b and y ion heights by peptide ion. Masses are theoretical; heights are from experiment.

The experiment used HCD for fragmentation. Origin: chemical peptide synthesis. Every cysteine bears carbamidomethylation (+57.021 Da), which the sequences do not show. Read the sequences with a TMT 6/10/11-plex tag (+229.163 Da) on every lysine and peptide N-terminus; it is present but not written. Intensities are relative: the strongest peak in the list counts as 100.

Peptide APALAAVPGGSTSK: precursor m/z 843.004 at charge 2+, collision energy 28
301.207 39 b1 / 376.276 5 y1 / 398.260 2 b2 / 431.745 2 y7++ / 463.308 4 y2 / 469.297 8 b3 / 564.355 2 y3 / 582.381 15 b4
651.387 2 y4 / 653.418 17 b5 / 692.904 5 y13++ / 708.409 3 y5 / 724.456 32 b6 / 765.430 4 y6 / 823.524 54 b7 / 862.483 100 y7
961.552 9 y8 / 1032.589 9 y9 / 1103.626 8 y10 / 1216.710 1 y11 / 1384.800 11 y13

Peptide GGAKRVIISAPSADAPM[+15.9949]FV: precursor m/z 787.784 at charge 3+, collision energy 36
265.155 9 y2 / 412.190 3 y3 / 464.808 2 b5++ / 509.243 14 y4 / 514.342 1 b6++ / 570.885 3 b7++ / 627.427 4 b8++ / 670.943 7 b9++
706.461 11 b10++ / 754.987 2 b11++ / 798.503 7 b12++ / 834.022 5 b13++ / 891.536 100 b14++ / 927.054 29 b15++ / 975.580 2 b16++ / 1049.098 1 b17++
1411.915 1 b10

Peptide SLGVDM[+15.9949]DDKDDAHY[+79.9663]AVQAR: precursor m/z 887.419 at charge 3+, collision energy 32
175.119 34 y1 / 246.156 20 y2 / 317.202 21 b1 / 374.215 18 y3 / 430.286 22 b2 / 473.283 5 y4 / 487.308 9 b3 / 498.227 6 y8++
544.320 11 y5 / 586.376 10 b4 / 613.253 4 y10++ / 701.403 66 b5 / 718.379 6 b9++ / 775.892 41 b10++ / 787.350 8 y6 / 791.882 99 y11++
848.439 4 b6 / 849.396 100 y12++ / 868.924 10 b12++ / 906.909 8 y13++ / 924.409 12 y7 / 937.454 7 b13++ / 963.465 20 b7 / 980.427 29 y14++
995.446 72 y8 / 1037.941 5 y15++ / 1078.492 20 b8 / 1110.473 31 y9 / 1115.985 6 y17++ / 1144.021 5 b16++ / 1208.051 7 b17++ / 1243.569 13 b18++

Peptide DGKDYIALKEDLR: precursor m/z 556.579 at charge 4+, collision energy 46
175.119 37 y1 / 288.203 100 y2 / 345.197 38 b1 / 380.242 1 b3++ / 403.230 3 y3 / 437.755 19 b4++ / 519.287 7 b5++ / 575.829 3 b6++
611.348 4 b7++ / 627.040 1 y12+++ / 646.038 4 b11+++ / 667.890 1 b8++ / 675.403 2 y9++